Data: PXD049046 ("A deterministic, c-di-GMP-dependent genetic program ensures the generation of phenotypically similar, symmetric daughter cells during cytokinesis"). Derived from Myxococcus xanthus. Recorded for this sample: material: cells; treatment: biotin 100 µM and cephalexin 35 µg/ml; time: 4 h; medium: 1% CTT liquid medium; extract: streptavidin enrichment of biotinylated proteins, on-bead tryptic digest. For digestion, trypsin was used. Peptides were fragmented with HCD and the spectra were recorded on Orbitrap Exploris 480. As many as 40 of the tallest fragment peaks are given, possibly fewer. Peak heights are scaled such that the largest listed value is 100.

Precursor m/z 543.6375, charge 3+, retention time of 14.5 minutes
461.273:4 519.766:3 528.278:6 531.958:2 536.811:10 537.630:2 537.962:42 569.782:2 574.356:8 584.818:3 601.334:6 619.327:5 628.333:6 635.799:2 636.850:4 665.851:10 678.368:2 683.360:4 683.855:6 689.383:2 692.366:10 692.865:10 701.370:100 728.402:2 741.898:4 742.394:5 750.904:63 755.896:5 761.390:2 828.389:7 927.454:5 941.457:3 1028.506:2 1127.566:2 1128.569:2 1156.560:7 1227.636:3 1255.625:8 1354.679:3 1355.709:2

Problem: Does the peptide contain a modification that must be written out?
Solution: Nope.

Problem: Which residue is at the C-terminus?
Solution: Lysine [K].

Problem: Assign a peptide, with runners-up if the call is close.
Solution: KVAEENRLDISQVK, probability 99%

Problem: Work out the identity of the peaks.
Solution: y4 = 461.273, b9-NH3^2 = 519.766, b9^2 = 528.278, y9^2 = 536.811, precursor-H2O^3 = 537.630, precursor-NH3^3 = 537.962, y5 = 574.356, b10^2 = 584.818, y10^2 = 601.334, b11-H2O^2 = 619.327, b11^2 = 628.333, y11^2 = 665.851, b12-H2O^2 = 683.360, b12-NH3^2 = 683.855, y6 = 689.383, b12^2 = 692.366, b12^2 isotope = 692.865, y12^2 = 701.370, b13^2 = 741.898, y13-NH3^2 = 742.394, y13^2 = 750.904